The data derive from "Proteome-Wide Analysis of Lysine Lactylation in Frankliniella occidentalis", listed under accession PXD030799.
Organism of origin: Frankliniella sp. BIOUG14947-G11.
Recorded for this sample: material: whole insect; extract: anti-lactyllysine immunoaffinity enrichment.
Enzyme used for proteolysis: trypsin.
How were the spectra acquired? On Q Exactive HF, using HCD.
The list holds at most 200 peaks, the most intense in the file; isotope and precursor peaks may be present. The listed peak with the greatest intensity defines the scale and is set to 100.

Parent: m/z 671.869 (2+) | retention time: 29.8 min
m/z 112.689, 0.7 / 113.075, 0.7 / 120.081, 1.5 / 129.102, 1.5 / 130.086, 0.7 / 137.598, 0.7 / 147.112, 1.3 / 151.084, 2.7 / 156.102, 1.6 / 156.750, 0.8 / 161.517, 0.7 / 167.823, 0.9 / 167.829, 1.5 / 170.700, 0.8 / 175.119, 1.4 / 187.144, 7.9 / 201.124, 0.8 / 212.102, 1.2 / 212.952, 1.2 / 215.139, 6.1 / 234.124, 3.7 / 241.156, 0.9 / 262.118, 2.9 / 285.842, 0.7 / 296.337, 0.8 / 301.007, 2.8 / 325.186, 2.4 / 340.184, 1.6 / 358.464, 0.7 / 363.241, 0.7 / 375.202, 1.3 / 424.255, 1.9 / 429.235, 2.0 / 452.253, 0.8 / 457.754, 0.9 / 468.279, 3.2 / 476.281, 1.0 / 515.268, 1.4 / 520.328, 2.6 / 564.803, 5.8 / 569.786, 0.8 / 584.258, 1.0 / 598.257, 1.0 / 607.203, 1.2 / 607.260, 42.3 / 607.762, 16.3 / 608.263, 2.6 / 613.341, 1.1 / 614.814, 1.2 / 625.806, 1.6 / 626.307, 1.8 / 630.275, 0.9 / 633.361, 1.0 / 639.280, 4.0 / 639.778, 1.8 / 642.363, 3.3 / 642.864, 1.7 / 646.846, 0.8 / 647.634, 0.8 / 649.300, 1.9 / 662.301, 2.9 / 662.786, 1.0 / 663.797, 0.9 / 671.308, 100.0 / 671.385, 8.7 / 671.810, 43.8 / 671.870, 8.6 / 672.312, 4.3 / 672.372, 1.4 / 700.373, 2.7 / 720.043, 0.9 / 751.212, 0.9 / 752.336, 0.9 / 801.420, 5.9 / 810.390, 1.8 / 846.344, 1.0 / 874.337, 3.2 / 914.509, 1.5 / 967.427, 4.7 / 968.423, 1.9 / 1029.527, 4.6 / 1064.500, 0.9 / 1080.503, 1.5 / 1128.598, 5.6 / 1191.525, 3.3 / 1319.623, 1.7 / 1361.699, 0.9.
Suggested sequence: TIVDITSHK(+72.02)TR
Confidence in the match: probable
PTMs: lactylation on K9
Molecular formula: C57H99N17O20
Matched intensity: 15%
Bonds covered: 8 of 10
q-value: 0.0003
Order not fixed by the main ion series: T1-I2, K9-T10
Explained peaks:
- y1, 175.119
- y3, 476.281
- y4, 613.341
- y5, 700.373
- y6, 801.420
- y7, 914.509
- y7++, 457.754
- y8, 1029.527
- y8++, 515.268
- y9, 1128.598
- y9++, 564.803
- b2, 215.139
- b4, 429.235
- a2, 187.144
- parent++, 671.870
- parent++ isotope, 672.372